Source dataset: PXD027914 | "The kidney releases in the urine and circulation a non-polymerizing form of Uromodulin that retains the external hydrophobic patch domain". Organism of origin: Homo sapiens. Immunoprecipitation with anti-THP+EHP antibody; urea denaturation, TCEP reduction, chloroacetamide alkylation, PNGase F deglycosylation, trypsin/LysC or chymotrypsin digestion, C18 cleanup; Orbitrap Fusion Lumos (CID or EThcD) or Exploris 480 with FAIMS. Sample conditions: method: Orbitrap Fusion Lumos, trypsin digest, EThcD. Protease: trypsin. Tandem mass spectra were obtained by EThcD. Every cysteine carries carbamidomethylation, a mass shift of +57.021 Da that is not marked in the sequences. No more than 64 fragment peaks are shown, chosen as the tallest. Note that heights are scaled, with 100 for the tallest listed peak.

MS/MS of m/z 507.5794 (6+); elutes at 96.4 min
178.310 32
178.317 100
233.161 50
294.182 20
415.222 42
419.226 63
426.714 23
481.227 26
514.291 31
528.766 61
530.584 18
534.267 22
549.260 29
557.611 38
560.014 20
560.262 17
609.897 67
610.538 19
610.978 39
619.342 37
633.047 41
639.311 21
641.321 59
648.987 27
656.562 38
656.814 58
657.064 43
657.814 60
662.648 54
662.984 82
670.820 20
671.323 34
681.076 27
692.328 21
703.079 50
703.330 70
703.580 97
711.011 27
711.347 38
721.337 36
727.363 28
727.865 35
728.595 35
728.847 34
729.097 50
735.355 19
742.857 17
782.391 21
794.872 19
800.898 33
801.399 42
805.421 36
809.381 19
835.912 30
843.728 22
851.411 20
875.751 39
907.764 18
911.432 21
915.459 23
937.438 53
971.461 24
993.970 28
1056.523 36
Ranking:
* SKEGSIWNHQPCFLKDWEMHVHFK [confident]
Modifications: only the fixed ones
Monoisotopic mass: 3039.4272 Da
Backbone bonds with an ion: 16 of 23
Protein match: Vesicular integral-membrane protein VIP36 (LMAN2, Q12907)
Taxon: Homo sapiens
Observed mass: 3039.433 Da
Peak identities:
  662.984 z15^3+i
  419.226 c4
  528.766 c9^2
  641.321 c11^2
  662.648 z15^3
  233.161 c2
  415.222 z3
  801.399 z12^2+i
  711.347 c17^3+i
  619.342 c6
  1056.523 c9
  805.421 c7
  721.337 c12^2
  727.865 z11^2+i
  800.898 z12^2
  514.291 z4
  549.260 z8^2
  727.363 z11^2
  711.011 c17^3
  648.987 c16^3
  481.227 c12^3
  915.459 c15^2
  534.267 z12^3
  782.391 z6
  911.432 z7
  294.182 y2
  851.411 c14^2
  670.820 z10^2
  794.872 c13^2